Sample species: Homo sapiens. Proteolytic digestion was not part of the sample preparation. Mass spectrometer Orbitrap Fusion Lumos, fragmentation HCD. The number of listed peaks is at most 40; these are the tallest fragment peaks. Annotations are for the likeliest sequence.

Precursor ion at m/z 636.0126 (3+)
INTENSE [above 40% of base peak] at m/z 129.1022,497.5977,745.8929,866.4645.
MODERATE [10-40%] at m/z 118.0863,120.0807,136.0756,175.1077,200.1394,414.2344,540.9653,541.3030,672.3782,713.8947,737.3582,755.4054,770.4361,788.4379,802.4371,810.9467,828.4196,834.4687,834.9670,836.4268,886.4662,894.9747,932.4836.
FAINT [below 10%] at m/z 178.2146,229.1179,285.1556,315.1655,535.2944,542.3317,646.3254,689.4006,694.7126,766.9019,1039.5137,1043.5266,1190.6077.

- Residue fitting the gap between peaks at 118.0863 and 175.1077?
  The interval measures 57.0214 and matches glycine (G), residue mass 57.0215.

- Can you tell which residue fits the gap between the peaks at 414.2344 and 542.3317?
  The separation is 128.0973, consistent with lysine (K) at residue mass 128.0950.

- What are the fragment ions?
  745.8929 -> b(14)++, 866.4645 -> b(16)++, 802.4371 -> b(15)++, 175.1077 -> y(2), 672.3782 -> b(13)++, 894.9747 -> b(17)++, 932.4836 -> b(9), 118.0863 -> y(1), 200.1394 -> b(2), 120.0807 -> imm F, 414.2344 -> b(4), 689.4006 -> b(6), 315.1655 -> b(3), 285.1556 -> y(3)-H2O, 542.3317 -> b(5)

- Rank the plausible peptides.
  AKDVKFGADARALM[+15.9949]LQGV - very strong, 99%

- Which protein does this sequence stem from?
  60 kDa heat shock protein, mitochondrial (HSPD1, P10809), residues 27 to 44.

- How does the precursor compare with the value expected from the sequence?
  The calculated m/z equals 636.0120; accordingly, the error equals +0.9 ppm.